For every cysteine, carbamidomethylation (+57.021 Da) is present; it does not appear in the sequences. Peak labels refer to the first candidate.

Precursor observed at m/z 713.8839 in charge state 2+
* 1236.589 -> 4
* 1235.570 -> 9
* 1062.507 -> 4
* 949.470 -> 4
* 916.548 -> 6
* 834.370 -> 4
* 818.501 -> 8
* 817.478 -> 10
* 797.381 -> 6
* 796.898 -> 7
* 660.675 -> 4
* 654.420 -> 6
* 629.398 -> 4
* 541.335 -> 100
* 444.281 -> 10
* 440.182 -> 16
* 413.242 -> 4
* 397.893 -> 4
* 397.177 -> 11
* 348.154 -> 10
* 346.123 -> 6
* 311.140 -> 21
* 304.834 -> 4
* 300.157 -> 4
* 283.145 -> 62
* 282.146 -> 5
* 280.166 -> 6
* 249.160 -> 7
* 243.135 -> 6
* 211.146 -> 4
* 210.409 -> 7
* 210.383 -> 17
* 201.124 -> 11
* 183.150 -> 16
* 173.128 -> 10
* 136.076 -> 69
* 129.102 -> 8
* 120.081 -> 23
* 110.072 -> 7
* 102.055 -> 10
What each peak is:
| m/z | ion |
|---|---|
| 444.281 | y4+ |
| 541.335 | y5+ +P |
| 654.420 | y6+ +I |
| 817.478 | y7+ +Y |
| 916.548 | y8+ +V |
| 311.140 | b2+ +YF |
| 440.182 | b3+ +E |
| 129.102 | y1-H2O+ |
| 283.145 | a2+ |
| 173.128 | internal SL-CO |
| 183.150 | internal IP-CO |
| 201.124 | internal SL |
| 211.146 | internal IP |
| 282.146 | internal PPS |
| 300.157 | internal EAV |
| 348.154 | internal FEA |
| 102.055 | immonium E |
| 120.081 | immonium F |
| 136.076 | immonium Y |
Top hit: YFEAVYIPPSLK
Confidence: 0.99
Chemical formula: C71H103N13O18; Share of listed intensity explained: 75%; Cleavages seen: 7 of 11; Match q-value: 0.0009; Protein: tRNA-2-methylthio-N(6)-dimethylallyladenosine synthase (miaB, O31778); Protein's organism: Bacillus subtilis; Residues the ladder does not order: Y1-F2, P9-K12

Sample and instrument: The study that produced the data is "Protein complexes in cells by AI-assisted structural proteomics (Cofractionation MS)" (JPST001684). The biological source of the sample is Bacillus subtilis subsp. subtilis str. 168. Sample details: strain: 168. The peptides come from proteins digested with trypsin. MS instrument: Q Exactive.